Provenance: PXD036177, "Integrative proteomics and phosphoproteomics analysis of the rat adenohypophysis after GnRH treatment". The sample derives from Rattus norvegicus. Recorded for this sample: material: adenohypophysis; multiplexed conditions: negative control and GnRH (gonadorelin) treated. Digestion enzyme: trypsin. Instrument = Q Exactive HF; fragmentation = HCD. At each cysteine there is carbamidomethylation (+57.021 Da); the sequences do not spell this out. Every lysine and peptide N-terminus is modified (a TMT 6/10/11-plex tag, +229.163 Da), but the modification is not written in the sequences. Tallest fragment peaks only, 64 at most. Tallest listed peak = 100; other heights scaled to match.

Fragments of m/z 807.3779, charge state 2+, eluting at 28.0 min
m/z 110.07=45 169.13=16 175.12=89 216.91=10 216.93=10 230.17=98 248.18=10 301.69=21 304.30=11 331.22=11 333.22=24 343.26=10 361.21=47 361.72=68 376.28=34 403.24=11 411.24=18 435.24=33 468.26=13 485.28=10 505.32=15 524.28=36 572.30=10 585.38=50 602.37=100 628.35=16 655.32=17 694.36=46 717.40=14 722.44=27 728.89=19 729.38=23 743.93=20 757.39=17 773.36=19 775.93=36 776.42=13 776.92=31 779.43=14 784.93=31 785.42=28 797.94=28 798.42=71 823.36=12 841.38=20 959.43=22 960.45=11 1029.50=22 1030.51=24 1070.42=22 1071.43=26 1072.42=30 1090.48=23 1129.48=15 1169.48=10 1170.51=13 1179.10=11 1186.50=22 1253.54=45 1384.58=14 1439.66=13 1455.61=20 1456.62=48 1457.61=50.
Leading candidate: MYMGECQGPGVR
Probability: 99%
Mods: only the fixed ones; Share of listed intensity explained: 30%; Bonds covered: 7 of 11; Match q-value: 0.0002; Measured neutral mass: 1612.741 Da
Annotated peaks:
ion	m/z
y1	175.12
whole tag	230.17
a1	333.22
b1	361.21
y4-17	411.24
y5-17	468.26
y5	485.28
b2	524.28
b3	655.32
y7	773.36
b5-18	823.36
b5	841.38
y9	959.43
y10	1090.48
b7	1129.48
b8	1186.50
y11	1253.54